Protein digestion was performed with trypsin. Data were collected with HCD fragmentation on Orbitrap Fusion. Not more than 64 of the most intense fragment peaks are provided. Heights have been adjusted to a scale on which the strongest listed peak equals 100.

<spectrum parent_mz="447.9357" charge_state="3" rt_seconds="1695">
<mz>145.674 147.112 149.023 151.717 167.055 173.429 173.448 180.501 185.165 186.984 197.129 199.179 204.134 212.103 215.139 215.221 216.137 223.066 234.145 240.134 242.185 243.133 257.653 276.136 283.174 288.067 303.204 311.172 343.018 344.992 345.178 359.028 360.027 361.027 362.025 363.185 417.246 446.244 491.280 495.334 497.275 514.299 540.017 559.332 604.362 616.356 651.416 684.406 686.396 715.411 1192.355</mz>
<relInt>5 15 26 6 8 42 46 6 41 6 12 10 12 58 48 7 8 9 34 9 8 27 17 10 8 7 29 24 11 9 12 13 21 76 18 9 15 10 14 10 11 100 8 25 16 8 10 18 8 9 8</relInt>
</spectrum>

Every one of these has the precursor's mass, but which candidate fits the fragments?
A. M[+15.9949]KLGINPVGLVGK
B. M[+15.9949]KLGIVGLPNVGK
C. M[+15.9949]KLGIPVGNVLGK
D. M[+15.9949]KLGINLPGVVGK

Option: B; peptide: M[+15.9949]KLGIVGLPNVGK. Matched b and y ions by option: 6 for A, 11 for B, 5 for C and 6 for D.

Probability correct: 99%
Peak annotations: {"147.112": "y1", "204.134": "y2", "257.653": "y5²⁺", "276.136": "b2", "303.204": "y3", "311.172": "int. PNV", "417.246": "y4", "446.244": "b4", "497.275": "y5-NH3", "514.299": "y5", "559.332": "b5", "651.416": "b7-CH4SO", "684.406": "y7", "715.411": "b7"}